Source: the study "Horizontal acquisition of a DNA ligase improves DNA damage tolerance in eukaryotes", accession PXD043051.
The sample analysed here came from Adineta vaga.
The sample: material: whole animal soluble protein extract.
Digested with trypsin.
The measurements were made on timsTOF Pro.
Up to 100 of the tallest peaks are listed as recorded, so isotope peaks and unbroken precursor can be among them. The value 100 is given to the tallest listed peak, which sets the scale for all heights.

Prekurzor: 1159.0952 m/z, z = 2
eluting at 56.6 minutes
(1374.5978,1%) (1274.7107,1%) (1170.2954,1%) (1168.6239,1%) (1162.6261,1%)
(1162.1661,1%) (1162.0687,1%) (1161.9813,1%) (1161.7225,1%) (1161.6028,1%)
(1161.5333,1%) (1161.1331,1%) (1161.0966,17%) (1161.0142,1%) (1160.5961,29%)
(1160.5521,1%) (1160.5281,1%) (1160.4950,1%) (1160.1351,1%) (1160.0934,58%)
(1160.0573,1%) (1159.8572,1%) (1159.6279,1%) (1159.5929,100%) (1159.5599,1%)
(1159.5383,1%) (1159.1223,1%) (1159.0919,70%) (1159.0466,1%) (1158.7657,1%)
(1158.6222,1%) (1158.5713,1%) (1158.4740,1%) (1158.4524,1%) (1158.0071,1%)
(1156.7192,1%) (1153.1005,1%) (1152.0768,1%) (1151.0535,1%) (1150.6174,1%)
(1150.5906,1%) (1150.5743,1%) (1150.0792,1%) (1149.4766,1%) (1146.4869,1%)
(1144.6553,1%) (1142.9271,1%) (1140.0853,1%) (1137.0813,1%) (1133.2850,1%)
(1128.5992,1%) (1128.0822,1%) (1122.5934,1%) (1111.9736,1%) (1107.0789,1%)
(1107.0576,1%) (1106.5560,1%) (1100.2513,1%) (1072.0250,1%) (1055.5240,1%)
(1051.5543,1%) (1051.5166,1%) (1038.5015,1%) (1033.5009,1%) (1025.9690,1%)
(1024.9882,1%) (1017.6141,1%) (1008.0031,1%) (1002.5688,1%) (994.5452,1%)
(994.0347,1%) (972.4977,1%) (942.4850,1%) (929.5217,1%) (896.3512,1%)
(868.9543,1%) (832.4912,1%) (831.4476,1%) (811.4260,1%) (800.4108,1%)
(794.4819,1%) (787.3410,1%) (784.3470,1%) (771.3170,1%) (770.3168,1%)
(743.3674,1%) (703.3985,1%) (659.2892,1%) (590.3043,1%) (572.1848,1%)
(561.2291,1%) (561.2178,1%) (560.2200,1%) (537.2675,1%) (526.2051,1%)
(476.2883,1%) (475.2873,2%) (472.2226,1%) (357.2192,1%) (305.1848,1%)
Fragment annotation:
- 305.1848: y3
- 475.2873: y5
- 703.3985: y7
- 1144.6553: y11
- 560.2200: b5
- 659.2892: b6
- 787.3410: b7
- 770.3168: b7-NH3
- 1150.0792: precursor-H2O++
- 1159.0919: precursor++
- 476.2883: y5 isotope
- 1150.5743: precursor-H2O++ isotope
- 1150.5906: precursor-H2O++ isotope
Candidate peptides: {"TDDEVVQKEEEAIKLDGLSAK": "90%"}
Calculated mass: 2316.1697 Da | Precursor error: +2.7 ppm | Residues whose order the peaks leave open: T1-V5, K8-E10, E11-K14, L15-D16, G17-L18, S19-K21